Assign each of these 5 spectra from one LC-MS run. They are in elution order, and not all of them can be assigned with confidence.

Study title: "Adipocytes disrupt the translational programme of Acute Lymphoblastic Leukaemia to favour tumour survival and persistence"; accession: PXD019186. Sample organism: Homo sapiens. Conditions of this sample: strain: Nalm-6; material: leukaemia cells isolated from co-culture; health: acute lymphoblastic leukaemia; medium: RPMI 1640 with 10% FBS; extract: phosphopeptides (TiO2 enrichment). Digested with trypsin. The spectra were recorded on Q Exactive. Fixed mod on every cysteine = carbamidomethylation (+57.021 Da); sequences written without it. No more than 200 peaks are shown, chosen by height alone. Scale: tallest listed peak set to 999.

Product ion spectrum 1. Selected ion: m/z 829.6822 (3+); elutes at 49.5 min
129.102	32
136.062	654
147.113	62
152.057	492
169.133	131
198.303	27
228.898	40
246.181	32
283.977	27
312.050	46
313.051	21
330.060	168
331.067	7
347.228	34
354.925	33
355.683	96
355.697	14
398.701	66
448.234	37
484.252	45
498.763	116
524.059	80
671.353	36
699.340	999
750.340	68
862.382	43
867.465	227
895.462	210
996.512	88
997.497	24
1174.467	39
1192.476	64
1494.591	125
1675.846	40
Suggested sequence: RPTETNPVTSNS[Phospho]DEECNETVK, leaning, 70%; else RPTETNPVTS[Phospho]NSDEECNETVK, doubtful, 30%
Fragment assignments for the leading candidate:
* 699.34 = b6
* 867.47 = a8
* 895.46 = b8
* 1494.59 = y13-H3PO4
* 498.76 = b9 2+
* 996.51 = b9
* 750.34 = y6
* 398.70 = b7 2+
* 1192.48 = y10-H3PO4
* 147.11 = y1
* 484.25 = b4
* 448.23 = b8 2+
* 347.23 = y3
* 246.18 = y2
* 129.10 = y1-H2O

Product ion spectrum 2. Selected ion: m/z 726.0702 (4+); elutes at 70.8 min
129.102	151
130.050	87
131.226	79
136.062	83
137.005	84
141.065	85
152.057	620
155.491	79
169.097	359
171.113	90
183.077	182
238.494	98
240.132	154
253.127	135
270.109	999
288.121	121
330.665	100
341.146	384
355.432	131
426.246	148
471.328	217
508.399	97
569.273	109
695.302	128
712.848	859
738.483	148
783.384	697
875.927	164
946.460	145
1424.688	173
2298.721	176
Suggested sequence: [Acetyl]-SASAPAAEGEGT[Phospho]PTQPASEKEPEMPGPR, tentative, 55%
Fragment assignments:
* 270.11 = b3-H2O
* 712.85 = y13 2+
* 783.38 = y7
* 341.15 = b4-H2O
* 169.10 = int AP
* 183.08 = b2-H2O
* 1424.69 = y13
* 875.93 = y16 2+
* 426.25 = y4
* 288.12 = b3
* 130.05 = b1

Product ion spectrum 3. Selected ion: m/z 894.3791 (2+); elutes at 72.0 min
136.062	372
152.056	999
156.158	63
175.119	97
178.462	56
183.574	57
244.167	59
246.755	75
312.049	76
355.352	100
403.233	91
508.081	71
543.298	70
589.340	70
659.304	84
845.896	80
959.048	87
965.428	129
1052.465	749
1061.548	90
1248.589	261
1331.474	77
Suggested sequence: DGSIS[Phospho]PVSSECSVVER, fairly confident, 85%
Molecular formula: C68H115N20O32PS; Error: -0.5 ppm; Share of listed intensity explained: 39%
Fragment assignments:
* 1052.47 = y9
* 1248.59 = y11
* 965.43 = y8
* 175.12 = y1
* 403.23 = y3
* 659.30 = y12-H3PO4 2+
* 589.34 = y5

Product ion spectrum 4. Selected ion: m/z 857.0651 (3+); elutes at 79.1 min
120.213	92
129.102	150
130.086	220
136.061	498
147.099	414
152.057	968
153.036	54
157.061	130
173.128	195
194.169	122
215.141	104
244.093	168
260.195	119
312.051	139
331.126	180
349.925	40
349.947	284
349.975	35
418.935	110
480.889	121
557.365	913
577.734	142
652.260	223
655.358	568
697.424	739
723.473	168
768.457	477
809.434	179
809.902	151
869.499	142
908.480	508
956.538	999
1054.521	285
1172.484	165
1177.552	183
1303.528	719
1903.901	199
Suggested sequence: SSSSSSQPEHSAMLVSTAAS[Phospho]PSLIK, fairly confident, 90%
Molecular formula: C103H174N29O43PS; Error: -1.7 ppm; Share of listed intensity explained: 53%
Fragment assignments:
* 956.54 = y10-H3PO4
* 557.37 = y5
* 697.42 = y7-H3PO4
* 1303.53 = b13
* 768.46 = y8-H3PO4
* 1054.52 = y10
* 652.26 = b13 2+
* 130.09 = y1-NH3
* 331.13 = b4-H2O
* 244.09 = b3-H2O
* 1172.48 = b12
* 129.10 = y1-H2O
* 869.50 = y9-H3PO4
* 577.73 = b12-H2O 2+
* 157.06 = b2-H2O
* 260.20 = y2

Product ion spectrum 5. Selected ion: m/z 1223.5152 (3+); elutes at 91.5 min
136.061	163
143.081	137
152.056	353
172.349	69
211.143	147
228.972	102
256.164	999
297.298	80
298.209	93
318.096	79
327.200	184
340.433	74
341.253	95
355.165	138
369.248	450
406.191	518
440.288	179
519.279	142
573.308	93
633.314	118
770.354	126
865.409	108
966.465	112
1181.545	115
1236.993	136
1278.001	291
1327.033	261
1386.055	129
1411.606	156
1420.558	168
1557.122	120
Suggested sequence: AALLAQYADVT[Phospho]DEEDEADEKDDSGATTMNIGSDK, leaning, 65%; else AALLAQY[Phospho]ADVTDEEDEADEKDDSGATTMNIGSDK, doubtful, 20%
Fragment assignments for the leading candidate:
* 256.16 = b3
* 406.19 = y4
* 369.25 = b4
* 1278.00 = y24-H3PO4 2+
* 440.29 = b5
* 1420.56 = y27-H3PO4 2+
* 1411.61 = y14
* 519.28 = y5
* 143.08 = b2
* 770.35 = y15 2+
* 633.31 = y6
* 1181.55 = y12
* 966.47 = y9
* 865.41 = y8
* 341.25 = a4